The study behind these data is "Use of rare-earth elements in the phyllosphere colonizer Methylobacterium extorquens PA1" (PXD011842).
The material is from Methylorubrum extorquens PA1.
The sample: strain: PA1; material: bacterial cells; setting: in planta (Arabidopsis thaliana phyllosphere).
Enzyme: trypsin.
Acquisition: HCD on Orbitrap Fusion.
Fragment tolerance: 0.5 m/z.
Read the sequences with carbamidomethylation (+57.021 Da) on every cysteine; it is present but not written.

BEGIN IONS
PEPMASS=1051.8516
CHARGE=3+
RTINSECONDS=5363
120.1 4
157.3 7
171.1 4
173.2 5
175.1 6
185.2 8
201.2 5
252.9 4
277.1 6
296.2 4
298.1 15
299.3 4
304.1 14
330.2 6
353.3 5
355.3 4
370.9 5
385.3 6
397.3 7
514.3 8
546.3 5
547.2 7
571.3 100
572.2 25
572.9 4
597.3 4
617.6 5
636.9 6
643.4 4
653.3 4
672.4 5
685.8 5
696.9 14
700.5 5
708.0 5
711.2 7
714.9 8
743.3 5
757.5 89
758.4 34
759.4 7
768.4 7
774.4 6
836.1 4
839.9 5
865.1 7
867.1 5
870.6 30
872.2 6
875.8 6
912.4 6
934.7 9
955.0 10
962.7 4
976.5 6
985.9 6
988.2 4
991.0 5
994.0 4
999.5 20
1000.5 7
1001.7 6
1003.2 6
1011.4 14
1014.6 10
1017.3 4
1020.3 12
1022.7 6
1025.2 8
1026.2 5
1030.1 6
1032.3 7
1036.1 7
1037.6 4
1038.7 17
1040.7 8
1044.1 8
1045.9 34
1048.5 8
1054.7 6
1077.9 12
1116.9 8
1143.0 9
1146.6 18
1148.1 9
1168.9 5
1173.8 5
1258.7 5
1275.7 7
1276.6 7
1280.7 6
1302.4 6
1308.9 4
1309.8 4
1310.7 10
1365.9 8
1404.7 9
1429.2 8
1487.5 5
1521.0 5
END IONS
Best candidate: LAIVSTEAGHTDLGPTDAEEFEIWPAVER (prob. 0.99)
Mods: none
Molecular formula: C140H213N35O48
Calculated mass: 3152.5302 Da
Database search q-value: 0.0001
Observed mass: 3152.533 Da
Order not fixed by the main ion series: S5-T11, D12-G14, P15-D17, P25-V27
Assigned peaks:
175.1,y1
304.1,y2
571.3,y5
757.5,y6
870.6,y7
999.5,y8
1146.6,y9
1275.7,y10
1404.7,y11
1037.6,y18(2+)
1014.6,y28(3+)
185.2,b2
298.1,b3
397.3,b4
1365.9,b14
839.9,b17(2+)
1077.9,b21(2+)
1143.0,b22(2+)
385.3,y3-H2O
1280.7,a13
1045.9,prec-H2O(3+)
120.1,immonium F
572.2,y5 isotope
758.4,y6 isotope
1000.5,y8 isotope